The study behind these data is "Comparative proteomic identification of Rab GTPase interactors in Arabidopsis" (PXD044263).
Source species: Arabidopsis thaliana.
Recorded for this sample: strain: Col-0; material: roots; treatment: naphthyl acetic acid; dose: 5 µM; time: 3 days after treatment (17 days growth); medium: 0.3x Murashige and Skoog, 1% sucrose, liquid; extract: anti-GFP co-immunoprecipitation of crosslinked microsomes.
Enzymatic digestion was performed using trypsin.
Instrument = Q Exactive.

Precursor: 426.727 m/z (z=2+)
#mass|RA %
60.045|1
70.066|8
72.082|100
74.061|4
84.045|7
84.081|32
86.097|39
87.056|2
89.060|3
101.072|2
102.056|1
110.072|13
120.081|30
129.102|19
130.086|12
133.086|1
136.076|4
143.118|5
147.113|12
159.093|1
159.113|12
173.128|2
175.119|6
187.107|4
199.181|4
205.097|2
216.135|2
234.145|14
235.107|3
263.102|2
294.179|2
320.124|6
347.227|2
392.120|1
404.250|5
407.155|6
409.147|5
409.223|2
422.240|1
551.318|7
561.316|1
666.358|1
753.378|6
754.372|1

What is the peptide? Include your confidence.
#1 VSDFGLSK - very strong

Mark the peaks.
V immonium: 72.082
L/I immonium: 86.097
K-NH3 immonium: 84.081
F immonium: 120.081
y1-H2O: 129.102
y2: 234.145
a2: 159.113
y1: 147.113
y1-NH3: 130.086
y5: 551.318
y7: 753.378
internal-DFG: 320.124
internal-SDFG: 407.155
y4: 404.250
b2: 187.107
internal-DF-CO: 235.107
y3: 347.227
y2-H2O: 216.135
internal-DF: 263.102
internal-FG: 205.097
S immonium: 60.045

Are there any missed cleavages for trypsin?
It has none.

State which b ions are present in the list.
b2.

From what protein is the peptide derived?
Probable LRR receptor-like serine/threonine-protein kinase At5g48740 (At5g48740, C0LGV0), residues 748 to 755; it is shared, with other genes numbering 21.